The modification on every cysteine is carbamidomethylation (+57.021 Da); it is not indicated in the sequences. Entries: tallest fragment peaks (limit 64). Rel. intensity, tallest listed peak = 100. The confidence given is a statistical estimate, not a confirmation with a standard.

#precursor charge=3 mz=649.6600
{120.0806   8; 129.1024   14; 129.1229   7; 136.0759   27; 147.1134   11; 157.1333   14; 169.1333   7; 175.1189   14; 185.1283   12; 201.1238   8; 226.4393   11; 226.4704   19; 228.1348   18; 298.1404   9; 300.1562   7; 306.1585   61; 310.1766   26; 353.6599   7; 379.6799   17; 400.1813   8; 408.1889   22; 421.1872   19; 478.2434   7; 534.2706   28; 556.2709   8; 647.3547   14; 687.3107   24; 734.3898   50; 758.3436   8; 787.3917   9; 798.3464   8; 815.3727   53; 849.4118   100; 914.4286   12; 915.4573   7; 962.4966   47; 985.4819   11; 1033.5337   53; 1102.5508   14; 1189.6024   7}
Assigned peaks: y1+ (175.1189), y2+ (306.1585), y3+ (421.1872), y4+ (534.2706), y5+ (647.3547), y6+ (734.3898), y7+ (849.4118), y8+ (962.4966), y9+ (1033.5337), b2+ (228.1348), b4+ (400.1813), b6+ (556.2709), b7+ (687.3107), b8+ (758.3436), b9+ (815.3727), b10+ (914.4286), b11+ (985.4819), y18-H2O++ (915.4573), b9-NH3+ (798.3464), internal-AI-CO (157.1333), internal-AI (185.1283), internal-SI (201.1238), internal-AID (300.1562)
Best hit: VQGDVGMAGVAIDSILDMR
Estimated confidence: almost certain
Modified residues: none; Molecular formula: C81H139N23O28S2; Monoisotopic mass: 1945.9601 Da; Matched intensity: 73%; Order taken from the database: V1-Q2, G3-D4, V5-G6

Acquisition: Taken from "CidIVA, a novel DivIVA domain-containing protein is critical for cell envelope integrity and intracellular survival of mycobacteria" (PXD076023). Experimental condition: organism: Mycobacterium smegmatis; material: cell lysate immunoprecipitate; treatment: anti-FLAG pull-down; time: 12 h growth. The digest was prepared with trypsin. Recorded with HCD fragmentation (instrument: orbitrap).